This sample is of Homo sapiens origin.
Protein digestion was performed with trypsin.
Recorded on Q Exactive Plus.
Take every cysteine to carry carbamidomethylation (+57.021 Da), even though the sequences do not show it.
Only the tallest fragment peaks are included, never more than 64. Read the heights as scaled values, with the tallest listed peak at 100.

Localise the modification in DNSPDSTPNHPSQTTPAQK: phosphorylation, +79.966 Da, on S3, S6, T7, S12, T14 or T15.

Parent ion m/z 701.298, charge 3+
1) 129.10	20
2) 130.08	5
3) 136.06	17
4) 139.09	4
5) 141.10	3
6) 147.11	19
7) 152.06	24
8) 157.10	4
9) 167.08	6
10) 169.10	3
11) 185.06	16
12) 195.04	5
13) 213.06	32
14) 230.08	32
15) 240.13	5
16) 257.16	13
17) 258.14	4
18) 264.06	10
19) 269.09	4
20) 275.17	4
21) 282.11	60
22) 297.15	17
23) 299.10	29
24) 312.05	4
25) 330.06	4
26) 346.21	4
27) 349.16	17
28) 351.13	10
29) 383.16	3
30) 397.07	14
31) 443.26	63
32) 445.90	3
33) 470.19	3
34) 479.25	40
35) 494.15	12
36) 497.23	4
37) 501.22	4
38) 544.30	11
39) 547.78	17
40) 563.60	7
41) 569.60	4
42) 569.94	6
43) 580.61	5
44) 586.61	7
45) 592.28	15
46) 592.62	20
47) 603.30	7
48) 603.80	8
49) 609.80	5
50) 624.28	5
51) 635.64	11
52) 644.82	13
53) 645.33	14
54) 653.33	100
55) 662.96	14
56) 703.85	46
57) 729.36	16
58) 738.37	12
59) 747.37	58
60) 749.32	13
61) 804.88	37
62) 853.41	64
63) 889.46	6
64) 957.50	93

With the modification at S3, the peptide reads DNS[Phospho]PDSTPNHPSQTTPAQK. For y14^2 at 747.37, y15^2 at 804.88 and y16^2 at 853.41, S3 gives a match and placement on S6 gives none. Take y13^2 at 703.85, y14^2 at 747.37 and y16^2 at 853.41: this evidence fits S3 and not T7. y12^2 at 653.33, y16^2 at 853.41 and y9 at 957.50 can be explained by S3 but not by S12.

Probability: 99%
Peaks accounted for: y1 +K at 147.11 | y2 +Q at 275.17 | y3 +A at 346.21 | y4 +P at 443.26 | y5 +T at 544.30 | y9 at 957.50 | y9^2 at 479.25 | y10^2 +H at 547.78 | y12^2 +PN at 653.33 | y13^2 +T at 703.85 | y14^2 +S at 747.37 | y15^2 +D at 804.88 | y16^2 +P at 853.41 | b2 +DN at 230.08 | b3 +S[Phospho] at 397.07 | y1-18 at 129.10 | y1-17 at 130.08 | y2-18 at 257.16 | y12-17^2 at 644.82 | y14-18^2 at 738.37 | b3-98 at 299.10 | PA-28 internal at 141.10 | PA internal at 169.10 | PAQ internal at 297.15 | PNH internal at 349.16